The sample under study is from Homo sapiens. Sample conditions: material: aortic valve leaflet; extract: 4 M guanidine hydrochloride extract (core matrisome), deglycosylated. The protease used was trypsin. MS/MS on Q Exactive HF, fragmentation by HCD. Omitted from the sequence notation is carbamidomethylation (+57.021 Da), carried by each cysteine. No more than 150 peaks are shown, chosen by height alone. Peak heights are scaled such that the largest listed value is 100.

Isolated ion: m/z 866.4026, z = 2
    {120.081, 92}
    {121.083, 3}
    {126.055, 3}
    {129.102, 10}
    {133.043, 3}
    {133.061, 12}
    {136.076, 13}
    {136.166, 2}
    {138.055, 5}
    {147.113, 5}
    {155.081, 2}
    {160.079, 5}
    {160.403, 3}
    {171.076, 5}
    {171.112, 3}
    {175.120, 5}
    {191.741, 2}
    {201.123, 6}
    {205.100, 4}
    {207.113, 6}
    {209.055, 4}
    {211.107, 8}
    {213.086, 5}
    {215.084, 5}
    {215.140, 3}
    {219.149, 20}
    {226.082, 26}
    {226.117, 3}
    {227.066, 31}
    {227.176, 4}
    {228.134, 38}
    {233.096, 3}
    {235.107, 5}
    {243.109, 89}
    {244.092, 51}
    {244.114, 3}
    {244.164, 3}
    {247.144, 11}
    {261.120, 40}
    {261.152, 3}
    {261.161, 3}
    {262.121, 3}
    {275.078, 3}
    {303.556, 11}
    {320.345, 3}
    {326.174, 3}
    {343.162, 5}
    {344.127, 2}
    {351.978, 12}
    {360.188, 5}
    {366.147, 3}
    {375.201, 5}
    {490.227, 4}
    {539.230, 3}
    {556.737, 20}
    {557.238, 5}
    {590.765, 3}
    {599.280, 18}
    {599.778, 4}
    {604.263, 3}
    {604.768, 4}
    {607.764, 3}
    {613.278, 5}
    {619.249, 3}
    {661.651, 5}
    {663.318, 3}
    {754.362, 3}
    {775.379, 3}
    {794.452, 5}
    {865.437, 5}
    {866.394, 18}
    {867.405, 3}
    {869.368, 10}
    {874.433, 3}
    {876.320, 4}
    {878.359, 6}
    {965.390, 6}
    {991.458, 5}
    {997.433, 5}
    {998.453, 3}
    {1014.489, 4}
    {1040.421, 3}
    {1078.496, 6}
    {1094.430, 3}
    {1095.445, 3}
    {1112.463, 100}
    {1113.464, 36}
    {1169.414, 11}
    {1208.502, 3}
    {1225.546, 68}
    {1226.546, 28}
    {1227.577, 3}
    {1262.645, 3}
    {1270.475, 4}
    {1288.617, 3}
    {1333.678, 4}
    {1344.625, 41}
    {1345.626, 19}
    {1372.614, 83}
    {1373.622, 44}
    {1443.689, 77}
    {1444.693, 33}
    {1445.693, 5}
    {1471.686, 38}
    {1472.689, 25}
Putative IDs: {"FSTFDRDQDLFVQN": 0.98}
Mods: none; Chemical formula: C77H110N20O26; Precursor mass error: +0.4 ppm; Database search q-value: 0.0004; Protein: Microfibril-associated glycoprotein 4 (MFAP4, P55083); Location: 185-198; Organism: Homo sapiens; Neutral mass: 1730.791 Da; Peptide ends: one end was not made by the enzyme; Residues the ladder does not order: F1-S2, T3-D7
Peaks accounted for: {"120.08": "immonium F", "121.08": "immonium F M+1", "133.06": "y1", "207.11": "a2", "219.15": "FV-CO internal", "228.13": "VQ internal", "235.11": "b2", "243.11": "y2-H2O", "244.09": "y2-NH3", "244.11": "y2-H2O M+1", "247.14": "FV internal", "261.12": "y2", "261.16": "LF internal", "262.12": "y2 M+1", "343.16": "y3-NH3", "360.19": "y3", "375.20": "FVQ internal", "490.23": "y4-NH3", "556.74": "b9²⁺", "557.24": "b9²⁺ M+1", "604.77": "b10-NH3²⁺", "613.28": "b10²⁺", "869.37": "b7", "997.43": "b8", "1112.46": "b9", "1113.46": "b9 M+1", "1225.55": "b10", "1226.55": "b10 M+1", "1344.63": "a11", "1345.63": "a11 M+1", "1372.61": "b11", "1373.62": "b11 M+1", "1443.69": "a12", "1444.69": "a12 M+1", "1445.69": "a12 M+2", "1471.69": "b12", "1472.69": "b12 M+1"}